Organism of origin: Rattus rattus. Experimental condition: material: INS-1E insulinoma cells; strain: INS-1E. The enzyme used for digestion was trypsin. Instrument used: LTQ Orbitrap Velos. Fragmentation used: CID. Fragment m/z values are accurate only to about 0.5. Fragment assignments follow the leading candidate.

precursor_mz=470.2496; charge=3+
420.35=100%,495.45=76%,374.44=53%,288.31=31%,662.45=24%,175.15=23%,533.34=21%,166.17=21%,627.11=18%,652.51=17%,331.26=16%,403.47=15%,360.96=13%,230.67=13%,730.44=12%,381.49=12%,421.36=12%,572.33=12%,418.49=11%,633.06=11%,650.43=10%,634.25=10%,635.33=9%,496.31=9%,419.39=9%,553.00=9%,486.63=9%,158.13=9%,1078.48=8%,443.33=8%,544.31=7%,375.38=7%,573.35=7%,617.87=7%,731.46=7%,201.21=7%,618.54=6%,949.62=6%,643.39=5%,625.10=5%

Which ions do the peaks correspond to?
158.13 y1-NH3, 166.17 y2^2, 175.15 y1, 230.67 y3^2, 331.26 y2, 374.44 y6^2, 420.35 b1, 421.36 b1 isotope, 443.33 y3-NH3, 495.45 y8^2, 533.34 b2, 572.33 y4-NH3, 617.87 b8^2, 643.39 y5-NH3, 662.45 b3, 949.62 b6, 1078.48 b7

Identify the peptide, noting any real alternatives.
[iTRAQ8plex]-DLESAEERR
Posterior probability: 99%

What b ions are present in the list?
b1, b2, b3, b6, b7 and b8.